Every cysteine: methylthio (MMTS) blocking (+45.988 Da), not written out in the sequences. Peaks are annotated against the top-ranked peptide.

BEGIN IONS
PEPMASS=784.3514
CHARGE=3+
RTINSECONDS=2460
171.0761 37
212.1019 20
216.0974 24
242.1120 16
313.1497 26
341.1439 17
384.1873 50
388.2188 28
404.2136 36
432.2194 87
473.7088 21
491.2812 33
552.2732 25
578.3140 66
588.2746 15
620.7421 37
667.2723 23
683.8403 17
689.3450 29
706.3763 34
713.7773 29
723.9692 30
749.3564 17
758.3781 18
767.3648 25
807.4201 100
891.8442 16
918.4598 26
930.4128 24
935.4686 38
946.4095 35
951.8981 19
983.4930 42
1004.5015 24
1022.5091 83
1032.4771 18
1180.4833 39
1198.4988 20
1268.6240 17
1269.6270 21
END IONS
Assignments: 807.4201 (y8), 1022.5091 (y10), 578.3140 (y6), 384.1873 (b4), 1180.4833 (b14-H2O), 404.2136 (y8++), 706.3763 (y7), 491.2812 (y5), 689.3450 (y7-NH3), 313.1497 (internal PNT), 918.4598 (y9-NH3), 552.2732 (b6), 767.3648 (b9), 1004.5015 (y10-H2O), 216.0974 (internal NT), 1198.4988 (b14), 212.1019 (internal PN), 749.3564 (b9-H2O)
Sequence: APNTPASGAN[+0.9840]GDGSMSQTQSGSTVK
Chance of being right: 0.80

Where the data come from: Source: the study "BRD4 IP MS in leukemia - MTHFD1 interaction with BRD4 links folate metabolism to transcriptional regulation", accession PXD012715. Sampled organism(s): Homo sapiens. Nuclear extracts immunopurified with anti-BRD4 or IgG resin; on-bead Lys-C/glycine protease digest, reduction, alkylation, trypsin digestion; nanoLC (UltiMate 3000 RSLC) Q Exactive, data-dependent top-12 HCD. Cleavage enzyme: trypsin. Mass spectrometer Q Exactive, fragmentation HCD.